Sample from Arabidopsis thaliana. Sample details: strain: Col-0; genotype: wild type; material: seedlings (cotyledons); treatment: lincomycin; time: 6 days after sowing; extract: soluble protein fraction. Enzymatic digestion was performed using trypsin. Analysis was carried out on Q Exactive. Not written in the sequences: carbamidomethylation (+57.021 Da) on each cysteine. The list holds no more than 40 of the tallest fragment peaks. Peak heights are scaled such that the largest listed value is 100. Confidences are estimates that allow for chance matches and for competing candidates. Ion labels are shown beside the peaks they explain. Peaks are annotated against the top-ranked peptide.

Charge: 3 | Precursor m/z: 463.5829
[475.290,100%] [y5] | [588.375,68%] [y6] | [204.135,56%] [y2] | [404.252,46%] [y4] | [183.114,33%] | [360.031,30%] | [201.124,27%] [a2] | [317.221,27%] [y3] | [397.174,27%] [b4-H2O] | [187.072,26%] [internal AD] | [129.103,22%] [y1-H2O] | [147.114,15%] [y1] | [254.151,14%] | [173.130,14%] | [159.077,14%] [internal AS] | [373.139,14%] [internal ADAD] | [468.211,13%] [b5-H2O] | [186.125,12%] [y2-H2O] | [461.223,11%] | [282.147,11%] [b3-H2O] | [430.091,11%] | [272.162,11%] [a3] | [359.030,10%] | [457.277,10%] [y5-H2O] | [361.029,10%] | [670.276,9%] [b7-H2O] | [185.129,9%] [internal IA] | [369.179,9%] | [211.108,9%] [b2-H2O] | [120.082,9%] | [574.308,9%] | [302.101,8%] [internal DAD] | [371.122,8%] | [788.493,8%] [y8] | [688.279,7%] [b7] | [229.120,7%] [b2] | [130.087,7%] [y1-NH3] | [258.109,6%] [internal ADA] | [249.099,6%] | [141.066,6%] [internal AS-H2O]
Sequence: EVADADSLIASLGK
Chance of being right: 0.99
Modified residues: none
Theoretical neutral mass: 1387.7195 Da
Cleavages seen: 9 of 13
Precursor neutral mass: 1387.727 Da
Residues whose order the peaks leave open: E1-V2, A3-D6